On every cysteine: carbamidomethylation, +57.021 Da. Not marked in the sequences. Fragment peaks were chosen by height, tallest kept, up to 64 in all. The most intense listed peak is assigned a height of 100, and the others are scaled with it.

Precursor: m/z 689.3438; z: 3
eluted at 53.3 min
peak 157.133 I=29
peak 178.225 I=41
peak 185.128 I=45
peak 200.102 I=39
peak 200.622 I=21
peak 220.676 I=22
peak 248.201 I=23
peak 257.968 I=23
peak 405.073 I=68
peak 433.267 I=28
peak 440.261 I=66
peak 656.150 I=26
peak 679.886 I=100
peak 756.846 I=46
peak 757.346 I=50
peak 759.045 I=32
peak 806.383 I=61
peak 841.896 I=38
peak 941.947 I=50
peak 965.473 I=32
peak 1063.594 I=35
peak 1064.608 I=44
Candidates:
1. AIAQAVGEFVDHMEGAPPAR	90%
Formula: C90H140N26O28S; Calculated monoisotopic mass: 2065.0051 Da; Error: +2.2 ppm; Intensity explained: 40%; Bonds covered: 6 of 19; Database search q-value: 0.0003; Protein match: Short-chain dehydrogenase/reductase SDR (ephD, I7G4S9); Position in protein: 275-294
Ion assignments: a2 157.133, b2 185.128, y4 440.261, y14^2 756.846, y14^2 iso1 757.346, y15^2 806.383, y16^2 841.896, y9 965.473

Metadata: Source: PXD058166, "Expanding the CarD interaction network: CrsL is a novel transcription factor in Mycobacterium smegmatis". The biological material was derived from Mycolicibacterium smegmatis. Recorded for this sample: material: cells; genotype: ApeB-FLAG; treatment: anhydrotetracycline induction; dose: 10 ng/mL anhydrotetracycline; time: exponential phase (6 h); medium: Middlebrook 7H9 with 0.2% glycerol and 0.05% Tween 80; extract: anti-FLAG immunoprecipitation eluate. The digest was prepared with trypsin. Spectra were recorded on Orbitrap Fusion Lumos using HCD fragmentation.